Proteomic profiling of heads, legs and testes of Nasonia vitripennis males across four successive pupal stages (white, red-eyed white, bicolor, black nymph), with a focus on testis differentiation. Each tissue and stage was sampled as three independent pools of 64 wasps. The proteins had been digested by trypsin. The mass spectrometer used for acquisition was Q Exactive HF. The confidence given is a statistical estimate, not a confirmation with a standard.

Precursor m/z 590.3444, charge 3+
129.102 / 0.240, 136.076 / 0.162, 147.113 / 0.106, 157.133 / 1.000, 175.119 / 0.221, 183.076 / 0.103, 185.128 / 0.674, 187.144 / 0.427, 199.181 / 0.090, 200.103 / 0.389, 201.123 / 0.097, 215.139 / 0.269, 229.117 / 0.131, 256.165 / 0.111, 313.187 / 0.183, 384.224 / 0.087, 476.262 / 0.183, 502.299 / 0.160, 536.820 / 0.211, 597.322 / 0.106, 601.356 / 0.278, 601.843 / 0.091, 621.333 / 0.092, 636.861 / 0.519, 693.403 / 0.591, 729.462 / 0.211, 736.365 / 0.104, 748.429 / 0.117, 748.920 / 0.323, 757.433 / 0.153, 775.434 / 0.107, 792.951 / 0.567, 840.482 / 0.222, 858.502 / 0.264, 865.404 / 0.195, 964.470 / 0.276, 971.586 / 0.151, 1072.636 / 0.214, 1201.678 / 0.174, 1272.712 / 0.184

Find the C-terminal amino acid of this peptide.
R = arginine.

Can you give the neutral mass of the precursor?
Taking the proton mass 1.00728 off the m/z and then multiplying by 3 gives 1768.011 Da.

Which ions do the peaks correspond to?
* 175.12 = y1
* 502.30 = y4
* 729.46 = y6
* 858.50 = y7
* 971.59 = y8
* 1072.64 = y9
* 536.82 = y9++
* 1201.68 = y10
* 1272.71 = y11
* 636.86 = y11++
* 693.40 = y12++
* 757.43 = y13++
* 792.95 = y14++
* 185.13 = b2
* 256.17 = b3
* 384.22 = b4
* 748.92 = y13-NH3++
* 157.13 = a2
* 187.14 = TL-CO internal
* 200.10 = AQ internal
* 201.12 = VE-CO internal
* 215.14 = TL internal
* 229.12 = VE internal
* 313.19 = LAQ internal

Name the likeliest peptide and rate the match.
ALAQLAETLEKVEVVR
Certainty: almost certain

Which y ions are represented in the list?
y1, y4, y6, y7, y8, y9, y10, y11, y12, y13 and y14.

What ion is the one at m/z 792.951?
For m/z 792.951, the assignment is y14++: the last 14 residues (AQLAETLEKVEVVR), charge 2+.

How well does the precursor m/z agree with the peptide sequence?
Referenced to the computed m/z of 590.3438, the error is +1.1 ppm.